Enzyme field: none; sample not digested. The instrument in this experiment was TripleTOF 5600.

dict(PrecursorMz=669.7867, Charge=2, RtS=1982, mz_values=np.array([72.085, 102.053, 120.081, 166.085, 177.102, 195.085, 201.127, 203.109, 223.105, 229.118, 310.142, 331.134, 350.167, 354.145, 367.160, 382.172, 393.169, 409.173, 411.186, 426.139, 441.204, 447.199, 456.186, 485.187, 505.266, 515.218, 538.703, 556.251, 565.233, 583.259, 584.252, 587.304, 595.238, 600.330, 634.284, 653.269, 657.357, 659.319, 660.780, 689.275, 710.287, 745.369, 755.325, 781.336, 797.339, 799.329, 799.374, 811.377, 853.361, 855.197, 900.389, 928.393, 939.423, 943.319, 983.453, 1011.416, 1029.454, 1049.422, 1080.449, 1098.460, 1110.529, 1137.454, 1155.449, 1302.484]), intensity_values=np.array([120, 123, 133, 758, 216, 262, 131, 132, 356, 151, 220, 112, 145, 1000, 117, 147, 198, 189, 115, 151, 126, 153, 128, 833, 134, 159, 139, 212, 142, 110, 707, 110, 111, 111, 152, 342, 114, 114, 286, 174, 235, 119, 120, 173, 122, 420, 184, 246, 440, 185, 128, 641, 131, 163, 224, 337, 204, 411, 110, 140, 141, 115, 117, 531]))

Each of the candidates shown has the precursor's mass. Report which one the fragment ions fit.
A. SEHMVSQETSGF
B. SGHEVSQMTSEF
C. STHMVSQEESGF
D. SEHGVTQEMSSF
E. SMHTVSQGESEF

(A)
Matches among the b and y ions: 11 for A, 2 for B, 6 for C, 3 for D and 2 for E.

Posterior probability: 0.99
Interpreted peaks:
- y1 +F, 166.085
- y2 +G, 223.105
- y3 +S, 310.142
- y4 +T, 411.186
- y7 +SQE, 755.325
- b3 +SEH, 354.145
- b4 +M, 485.187
- b5 +V, 584.252
- b7 +SQ, 799.329
- b8 +E, 928.393
- b9^2 +T, 515.218
- y4-H2O, 393.169
- b6-H2O, 653.269
- b7-H2O, 781.336
- b8-NH3^2, 456.186
- b9-H2O, 1011.416
- b10-H2O, 1098.460
- a8, 900.389
- prec-H2O^2, 660.780
- F immonium, 120.081